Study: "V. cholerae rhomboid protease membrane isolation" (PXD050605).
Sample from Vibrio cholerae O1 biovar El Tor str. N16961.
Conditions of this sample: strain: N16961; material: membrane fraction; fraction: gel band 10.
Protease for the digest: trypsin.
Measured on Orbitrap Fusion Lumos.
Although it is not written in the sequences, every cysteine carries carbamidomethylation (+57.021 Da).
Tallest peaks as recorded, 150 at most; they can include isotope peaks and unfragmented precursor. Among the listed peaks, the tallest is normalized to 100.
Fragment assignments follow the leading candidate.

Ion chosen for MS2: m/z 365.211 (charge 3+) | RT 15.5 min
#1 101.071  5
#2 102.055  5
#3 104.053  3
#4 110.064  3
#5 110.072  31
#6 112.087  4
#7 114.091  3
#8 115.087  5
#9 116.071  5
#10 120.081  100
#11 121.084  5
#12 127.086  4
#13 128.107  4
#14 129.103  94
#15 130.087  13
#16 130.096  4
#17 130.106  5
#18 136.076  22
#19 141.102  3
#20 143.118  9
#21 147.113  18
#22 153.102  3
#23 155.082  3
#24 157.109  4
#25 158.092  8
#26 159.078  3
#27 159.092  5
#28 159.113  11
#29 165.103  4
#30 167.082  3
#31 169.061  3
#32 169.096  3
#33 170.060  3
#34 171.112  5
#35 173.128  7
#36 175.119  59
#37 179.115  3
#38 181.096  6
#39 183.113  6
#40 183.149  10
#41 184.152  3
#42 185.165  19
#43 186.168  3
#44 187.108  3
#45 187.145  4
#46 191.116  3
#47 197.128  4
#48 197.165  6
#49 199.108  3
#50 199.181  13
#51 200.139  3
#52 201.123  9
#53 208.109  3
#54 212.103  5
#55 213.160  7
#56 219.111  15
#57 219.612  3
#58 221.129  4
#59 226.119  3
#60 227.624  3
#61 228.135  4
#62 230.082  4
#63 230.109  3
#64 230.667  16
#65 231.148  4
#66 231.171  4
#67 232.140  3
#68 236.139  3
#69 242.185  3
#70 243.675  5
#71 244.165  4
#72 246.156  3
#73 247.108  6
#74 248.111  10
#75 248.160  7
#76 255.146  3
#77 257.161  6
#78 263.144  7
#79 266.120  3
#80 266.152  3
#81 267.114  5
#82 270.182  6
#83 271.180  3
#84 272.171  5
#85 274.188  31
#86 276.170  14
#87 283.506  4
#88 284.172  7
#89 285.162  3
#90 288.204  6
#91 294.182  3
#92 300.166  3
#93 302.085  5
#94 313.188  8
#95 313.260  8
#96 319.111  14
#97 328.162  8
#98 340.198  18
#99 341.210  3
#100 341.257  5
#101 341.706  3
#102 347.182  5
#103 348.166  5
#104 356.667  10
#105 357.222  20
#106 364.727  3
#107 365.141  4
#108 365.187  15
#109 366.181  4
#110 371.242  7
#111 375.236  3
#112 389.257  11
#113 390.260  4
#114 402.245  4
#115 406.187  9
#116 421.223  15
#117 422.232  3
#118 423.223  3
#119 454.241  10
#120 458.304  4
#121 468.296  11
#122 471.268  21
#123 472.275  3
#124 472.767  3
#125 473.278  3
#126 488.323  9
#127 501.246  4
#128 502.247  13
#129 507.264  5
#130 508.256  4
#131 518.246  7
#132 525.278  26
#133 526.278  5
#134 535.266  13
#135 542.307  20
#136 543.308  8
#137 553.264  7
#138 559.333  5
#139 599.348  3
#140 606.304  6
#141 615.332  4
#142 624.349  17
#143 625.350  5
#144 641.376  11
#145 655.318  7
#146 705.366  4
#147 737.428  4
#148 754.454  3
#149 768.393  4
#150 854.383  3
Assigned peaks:
mz,ion
104.053,imm. M
112.087,imm. R-NH3
120.081,imm. F
121.084,imm. F 13C
157.109,y1-H2O
158.092,y1-NH3
175.119,y1
257.161,y2-NH3
271.180,b5-H2O^2
274.188,y2
276.170,b2
341.257,int KIV
357.222,y3-CH4SO
371.242,b3-H2O
389.257,b3
390.260,b3 13C
421.223,y3
471.268,y4-CH4SO
472.275,y4-CH4SO 13C
488.323,b4
535.266,y4
542.307,y5-CH4SO
543.308,y5-CH4SO 13C
606.304,y5
641.376,y6-CH4SO
705.366,y6
754.454,y7-CH4SO
Peptide candidates:
1. FKIVANM[Oxidation]VR - secure, 99%
Mods: oxidation on M7
Calculated mass: 1092.6114 Da
Matched intensity: 32%
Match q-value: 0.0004
Protein match: MinD-related protein (VC_2067, Q9KQD3)
Observed mass: 1092.611 Da
Residues whose order the peaks leave open: F1-K2